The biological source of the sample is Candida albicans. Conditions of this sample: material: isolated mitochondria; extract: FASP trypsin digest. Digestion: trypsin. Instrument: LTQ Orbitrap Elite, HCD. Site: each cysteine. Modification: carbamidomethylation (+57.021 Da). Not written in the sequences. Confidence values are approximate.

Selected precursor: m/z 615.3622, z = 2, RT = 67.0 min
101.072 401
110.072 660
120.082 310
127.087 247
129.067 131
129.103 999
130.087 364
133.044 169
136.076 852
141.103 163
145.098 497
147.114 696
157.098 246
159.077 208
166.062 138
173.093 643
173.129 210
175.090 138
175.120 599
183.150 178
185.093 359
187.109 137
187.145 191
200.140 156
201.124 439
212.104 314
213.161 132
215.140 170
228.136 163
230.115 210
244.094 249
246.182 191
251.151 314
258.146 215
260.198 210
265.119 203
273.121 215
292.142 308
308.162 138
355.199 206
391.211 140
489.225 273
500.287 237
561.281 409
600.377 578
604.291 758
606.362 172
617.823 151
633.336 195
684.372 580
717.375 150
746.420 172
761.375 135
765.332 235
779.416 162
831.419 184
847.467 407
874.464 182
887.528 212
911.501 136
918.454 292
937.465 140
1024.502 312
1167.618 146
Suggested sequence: QTISSIPSAVVK
Confidence: 90%
Mods: none; Formula: C54H96N14O18; Theoretical neutral mass: 1228.7027 Da; Matched intensity: 22%; Backbone bonds with an ion: 5 of 11; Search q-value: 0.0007; Precursor neutral mass: 1228.710 Da
Peak identities:
101.072 401 a1
110.072 660 none
120.082 310 none
127.087 247 none
129.067 131 none
129.103 999 y1-18
130.087 364 y1-17
133.044 169 none
136.076 852 none
141.103 163 none
145.098 497 none
147.114 696 y1
157.098 246 none
159.077 208 none
166.062 138 none
173.093 643 none
173.129 210 none
175.090 138 none
175.120 599 none
183.150 178 none
185.093 359 none
187.109 137 none
187.145 191 none
200.140 156 none
201.124 439 none
212.104 314 b2-18
213.161 132 none
215.140 170 none
228.136 163 none
230.115 210 b2
244.094 249 none
246.182 191 y2
251.151 314 none
258.146 215 none
260.198 210 none
265.119 203 none
273.121 215 none
292.142 308 none
308.162 138 none
355.199 206 none
391.211 140 none
489.225 273 none
500.287 237 none
561.281 409 none
600.377 578 y6
604.291 758 none
606.362 172 precursor-18^2
617.823 151 none
633.336 195 none
684.372 580 none
717.375 150 none
746.420 172 none
761.375 135 none
765.332 235 none
779.416 162 none
831.419 184 none
847.467 407 none
874.464 182 none
887.528 212 y9
911.501 136 none
918.454 292 none
937.465 140 none
1024.502 312 none
1167.618 146 none
Further peaks fit a co-eluting peptide: TAIPGHVQQGGLPSPIDR [z=3] - b2 at 173.09 | y1 at 175.12 | y4 at 500.29 | y6 at 684.37 | y9 at 911.50 | y11 at 1167.62